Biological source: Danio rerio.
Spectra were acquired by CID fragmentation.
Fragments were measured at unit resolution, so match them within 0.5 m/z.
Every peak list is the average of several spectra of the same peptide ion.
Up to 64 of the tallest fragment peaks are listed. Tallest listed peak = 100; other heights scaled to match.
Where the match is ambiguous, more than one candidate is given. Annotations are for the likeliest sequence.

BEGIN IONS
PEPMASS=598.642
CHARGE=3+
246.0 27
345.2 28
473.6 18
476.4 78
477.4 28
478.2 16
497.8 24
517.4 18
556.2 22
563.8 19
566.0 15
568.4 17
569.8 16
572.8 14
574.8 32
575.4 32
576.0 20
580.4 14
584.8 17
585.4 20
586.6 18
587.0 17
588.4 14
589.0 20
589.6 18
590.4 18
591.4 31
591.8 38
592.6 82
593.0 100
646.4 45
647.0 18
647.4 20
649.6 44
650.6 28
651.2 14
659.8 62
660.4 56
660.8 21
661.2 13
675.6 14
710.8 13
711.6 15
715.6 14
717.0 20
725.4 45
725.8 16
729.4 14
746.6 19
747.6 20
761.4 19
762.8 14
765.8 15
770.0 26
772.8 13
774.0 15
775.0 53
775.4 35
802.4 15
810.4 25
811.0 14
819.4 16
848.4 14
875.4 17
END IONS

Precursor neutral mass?
(m/z − 1.00728) × 3 = 1792.904 Da.

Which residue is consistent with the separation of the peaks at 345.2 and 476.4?
Delta = 131.2; match: methionine (M) (residue mass 131.0).

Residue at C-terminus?
Arginine, i.e. R.

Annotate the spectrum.
y2 +AR	246.0
y3 +V	345.2
y4 +M	476.4
y6 +GI	646.4
y7 +D	761.4
y8 +S	848.4
b7	875.4
b9^2 +AS	517.4
b10^2 +D	574.8
b12^2 +GI	659.8
b13^2 +M	725.4
b14^2 +V	775.0
b15^2 +A	810.4
b6-NH3	729.4
prec-H2O^3	593.0
y4 isotope	477.4

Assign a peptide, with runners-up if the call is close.
KFDEILEASDGIMVAR - very strong, 99%